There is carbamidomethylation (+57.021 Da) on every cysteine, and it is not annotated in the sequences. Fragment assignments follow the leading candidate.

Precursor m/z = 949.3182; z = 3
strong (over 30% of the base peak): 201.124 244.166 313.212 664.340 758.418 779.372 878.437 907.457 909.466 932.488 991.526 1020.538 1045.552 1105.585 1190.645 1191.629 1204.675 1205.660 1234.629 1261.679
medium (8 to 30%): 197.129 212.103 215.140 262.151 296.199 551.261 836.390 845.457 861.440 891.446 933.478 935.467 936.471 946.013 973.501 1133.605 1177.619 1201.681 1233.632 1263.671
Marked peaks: -
Possible identities: unknown

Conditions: Sample origin: Homo sapiens. The instrument in this experiment was Q Exactive.